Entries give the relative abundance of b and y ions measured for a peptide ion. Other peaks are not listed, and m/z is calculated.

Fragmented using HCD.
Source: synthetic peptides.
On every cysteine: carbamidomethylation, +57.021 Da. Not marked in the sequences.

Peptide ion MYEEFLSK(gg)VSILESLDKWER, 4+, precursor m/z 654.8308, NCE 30
mass = 688.364 rel = 100 ion = y11++
mass = 902.484 rel = 81 ion = y14++
mass = 737.899 rel = 77 ion = y12++
mass = 829.092 rel = 47 ion = y19+++
mass = 588.306 rel = 46 ion = y9++
mass = 774.737 rel = 39 ion = y18+++
mass = 959.026 rel = 39 ion = y15++
mass = 601.992 rel = 33 ion = y14+++
mass = 644.848 rel = 29 ion = y10++
mass = 1062.521 rel = 29 ion = y8
mass = 1097.081 rel = 28 ion = y17++
mass = 1032.560 rel = 26 ion = y16++
mass = 858.968 rel = 19 ion = y13++
mass = 424.154 rel = 18 ion = b3
mass = 688.709 rel = 18 ion = y16+++
mass = 933.479 rel = 17 ion = y7
mass = 295.111 rel = 15 ion = b2
mass = 1175.605 rel = 15 ion = y9
mass = 467.243 rel = 14 ion = y7++
mass = 553.196 rel = 12 ion = b4
mass = 733.363 rel = 12 ion = y5
mass = 639.686 rel = 11 ion = y15+++

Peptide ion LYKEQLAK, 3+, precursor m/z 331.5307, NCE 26
mass = 440.250 rel = 100 ion = y7++
mass = 588.335 rel = 97 ion = y5
mass = 358.719 rel = 55 ion = y6++
mass = 716.430 rel = 34 ion = y6
mass = 147.113 rel = 31 ion = y1
mass = 218.150 rel = 25 ion = y2
mass = 331.234 rel = 18 ion = y3
mass = 459.293 rel = 12 ion = y4
mass = 662.351 rel = 5 ion = b5
mass = 277.155 rel = 2 ion = b2
mass = 331.679 rel = 1 ion = b5++
mass = 534.292 rel = 1 ion = b4

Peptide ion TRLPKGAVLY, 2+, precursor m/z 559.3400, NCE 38
mass = 724.446 rel = 100 ion = b7
mass = 596.388 rel = 92 ion = b5
mass = 362.727 rel = 91 ion = b7++
mass = 823.515 rel = 78 ion = b8
mass = 371.240 rel = 65 ion = b3
mass = 295.165 rel = 58 ion = y2
mass = 182.081 rel = 54 ion = y1
mass = 412.261 rel = 48 ion = b8++
mass = 258.156 rel = 42 ion = b2
mass = 653.409 rel = 34 ion = b6
mass = 327.208 rel = 17 ion = b6++
mass = 936.599 rel = 12 ion = b9
mass = 468.293 rel = 10 ion = b4
mass = 298.698 rel = 9 ion = b5++
mass = 468.803 rel = 9 ion = b9++

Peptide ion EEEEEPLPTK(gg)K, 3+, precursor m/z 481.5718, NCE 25
mass = 587.351 rel = 100 ion = y4
mass = 294.179 rel = 40 ion = y4++
mass = 646.220 rel = 28 ion = b5
mass = 743.273 rel = 16 ion = b6
mass = 399.248 rel = 9 ion = y6++
mass = 259.092 rel = 8 ion = b2
mass = 388.135 rel = 6 ion = b3
mass = 490.298 rel = 6 ion = y3
mass = 517.178 rel = 4 ion = b4
mass = 797.488 rel = 4 ion = y6
mass = 389.251 rel = 3 ion = y2
mass = 856.357 rel = 3 ion = b7
mass = 700.435 rel = 2 ion = y5
mass = 592.812 rel = 1 ion = y9++

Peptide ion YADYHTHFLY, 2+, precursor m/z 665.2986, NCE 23
mass = 574.762 rel = 100 ion = b9++
mass = 518.220 rel = 66 ion = b8++
mass = 1035.432 rel = 19 ion = b8
mass = 295.165 rel = 16 ion = y2
mass = 182.081 rel = 14 ion = y1
mass = 888.363 rel = 13 ion = b7
mass = 548.248 rel = 12 ion = y8++
mass = 1095.489 rel = 12 ion = y8
mass = 350.135 rel = 10 ion = b3
mass = 583.767 rel = 8 ion = y9++
mass = 817.399 rel = 8 ion = y6
mass = 235.108 rel = 7 ion = b2
mass = 444.685 rel = 7 ion = b7++
mass = 1148.516 rel = 7 ion = b9
mass = 579.293 rel = 6 ion = y4
mass = 513.198 rel = 5 ion = b4

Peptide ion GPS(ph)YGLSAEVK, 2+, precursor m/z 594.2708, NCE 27
mass = 703.398 rel = 100 ion = y7
mass = 533.293 rel = 41 ion = y5
mass = 866.462 rel = 38 ion = y8
mass = 646.377 rel = 27 ion = y6
mass = 147.113 rel = 26 ion = y1
mass = 322.080 rel = 23 ion = b3
mass = 246.181 rel = 22 ion = y2
mass = 155.081 rel = 16 ion = b2
mass = 1033.460 rel = 13 ion = y9
mass = 446.261 rel = 8 ion = y4
mass = 375.224 rel = 6 ion = y3

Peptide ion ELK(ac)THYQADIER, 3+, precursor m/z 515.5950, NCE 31
mass = 651.826 rel = 100 ion = y10++
mass = 566.773 rel = 60 ion = y9++
mass = 894.432 rel = 54 ion = y7
mass = 603.310 rel = 52 ion = y5
mass = 516.249 rel = 45 ion = y8++
mass = 532.273 rel = 33 ion = y4
mass = 417.246 rel = 31 ion = y3
mass = 731.368 rel = 29 ion = y6
mass = 175.119 rel = 14 ion = y1
mass = 304.162 rel = 10 ion = y2
mass = 708.367 rel = 8 ion = y11++
mass = 1031.490 rel = 6 ion = y8
mass = 243.134 rel = 5 ion = b2
mass = 413.239 rel = 2 ion = b3
mass = 447.719 rel = 1 ion = y7++

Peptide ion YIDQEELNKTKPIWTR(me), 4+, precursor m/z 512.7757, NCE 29
mass = 591.316 rel = 100 ion = y14+++
mass = 686.398 rel = 46 ion = y5
mass = 764.928 rel = 37 ion = y12++
mass = 629.011 rel = 30 ion = y15+++
mass = 343.703 rel = 18 ion = y5++
mass = 700.406 rel = 13 ion = y11++
mass = 476.262 rel = 11 ion = y3
mass = 277.155 rel = 10 ion = b2
mass = 552.974 rel = 10 ion = y13+++
mass = 579.343 rel = 10 ion = y9++
mass = 635.885 rel = 9 ion = y10++
mass = 886.471 rel = 8 ion = y14++
mass = 589.346 rel = 5 ion = y4
mass = 828.957 rel = 5 ion = y13++
mass = 814.493 rel = 4 ion = y6
mass = 915.541 rel = 4 ion = y7
mass = 189.135 rel = 1 ion = y1
mass = 290.182 rel = 1 ion = y2
mass = 424.259 rel = 1 ion = y10+++
mass = 458.274 rel = 1 ion = y7++
mass = 522.322 rel = 1 ion = y8++

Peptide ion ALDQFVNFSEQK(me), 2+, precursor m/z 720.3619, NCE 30
mass = 865.441 rel = 100 ion = y7
mass = 766.373 rel = 99 ion = y6
mass = 1012.510 rel = 81 ion = y8
mass = 1255.595 rel = 36 ion = y10
mass = 185.128 rel = 35 ion = b2
mass = 505.262 rel = 29 ion = y4
mass = 652.330 rel = 28 ion = y5
mass = 289.187 rel = 23 ion = y2
mass = 300.155 rel = 18 ion = b3
mass = 1140.568 rel = 17 ion = y9
mass = 575.282 rel = 13 ion = b5
mass = 428.214 rel = 12 ion = b4
mass = 418.230 rel = 7 ion = y3
mass = 161.128 rel = 6 ion = y1
mass = 674.351 rel = 3 ion = b6
mass = 935.462 rel = 2 ion = b8

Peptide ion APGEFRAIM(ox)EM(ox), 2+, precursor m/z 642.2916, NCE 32
mass = 606.773 rel = 100 ion = y10++
mass = 166.053 rel = 60 ion = y1
mass = 1115.486 rel = 50 ion = y9
mass = 442.131 rel = 33 ion = y3
mass = 842.452 rel = 31 ion = b8
mass = 989.487 rel = 27 ion = b9
mass = 169.097 rel = 26 ion = b2
mass = 929.422 rel = 25 ion = y7
mass = 295.096 rel = 19 ion = y2
mass = 658.331 rel = 17 ion = b6
mass = 782.354 rel = 14 ion = y6
mass = 355.161 rel = 13 ion = b4
mass = 1118.530 rel = 13 ion = b10
mass = 729.368 rel = 11 ion = b7
mass = 226.119 rel = 10 ion = b3
mass = 559.769 rel = 10 ion = b10++
mass = 495.247 rel = 9 ion = b9++
mass = 1058.464 rel = 6 ion = y8
mass = 421.730 rel = 4 ion = b8++
mass = 1212.539 rel = 4 ion = y10
mass = 502.230 rel = 2 ion = b5
mass = 555.215 rel = 2 ion = y4
mass = 626.252 rel = 2 ion = y5

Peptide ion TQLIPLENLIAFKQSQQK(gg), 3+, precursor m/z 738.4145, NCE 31
mass = 230.114 rel = 100 ion = b2
mass = 879.481 rel = 100 ion = y14++
mass = 343.198 rel = 88 ion = b3
mass = 1078.564 rel = 34 ion = y8
mass = 261.156 rel = 22 ion = y1
mass = 936.023 rel = 19 ion = y15++
mass = 1007.527 rel = 15 ion = y7
mass = 131.081 rel = 14 ion = y1++
mass = 1191.648 rel = 14 ion = y9
mass = 860.458 rel = 13 ion = y6
mass = 456.282 rel = 11 ion = b4
mass = 389.214 rel = 8 ion = y2
mass = 604.305 rel = 7 ion = y4
mass = 774.412 rel = 7 ion = y12++
mass = 992.565 rel = 6 ion = y16++
mass = 1304.732 rel = 4 ion = y10
mass = 1418.775 rel = 3 ion = y11

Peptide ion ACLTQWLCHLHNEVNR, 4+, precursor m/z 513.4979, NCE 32
mass = 739.359 rel = 100 ion = y11++
mass = 589.778 rel = 69 ion = y9++
mass = 646.320 rel = 64 ion = y10++
mass = 232.075 rel = 56 ion = b2
mass = 768.375 rel = 46 ion = y6
mass = 853.913 rel = 35 ion = y13++
mass = 509.762 rel = 33 ion = y8++
mass = 631.316 rel = 30 ion = y5
mass = 175.119 rel = 23 ion = y1
mass = 803.389 rel = 20 ion = y12++
mass = 881.459 rel = 18 ion = y7
mass = 388.230 rel = 14 ion = y3
mass = 517.273 rel = 13 ion = y4
mass = 569.611 rel = 12 ion = y13+++
mass = 384.691 rel = 9 ion = y6++
mass = 441.233 rel = 9 ion = y7++
mass = 289.162 rel = 8 ion = y2
mass = 1018.518 rel = 8 ion = y8
mass = 345.159 rel = 7 ion = b3
mass = 446.207 rel = 7 ion = b4
mass = 607.306 rel = 6 ion = y14+++
mass = 1178.548 rel = 5 ion = y9
mass = 431.216 rel = 4 ion = y10+++
mass = 493.242 rel = 4 ion = y11+++
mass = 535.928 rel = 3 ion = y12+++
mass = 574.265 rel = 3 ion = b5
mass = 660.649 rel = 3 ion = y15+++
mass = 760.345 rel = 3 ion = b6
mass = 316.162 rel = 2 ion = y5++
mass = 1291.632 rel = 2 ion = y10

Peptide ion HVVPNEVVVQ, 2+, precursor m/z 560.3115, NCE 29
mass = 147.076 rel = 100 ion = y1
mass = 874.478 rel = 96 ion = b8
mass = 246.145 rel = 89 ion = y2
mass = 775.410 rel = 77 ion = b7
mass = 388.208 rel = 56 ion = b7++
mass = 676.341 rel = 56 ion = b6
mass = 973.547 rel = 34 ion = b9
mass = 336.203 rel = 27 ion = b3
mass = 338.674 rel = 25 ion = b6++
mass = 437.743 rel = 20 ion = b8++
mass = 237.135 rel = 6 ion = b2
mass = 345.213 rel = 5 ion = y3
mass = 547.299 rel = 3 ion = b5
mass = 274.153 rel = 1 ion = b5++
mass = 487.277 rel = 1 ion = b9++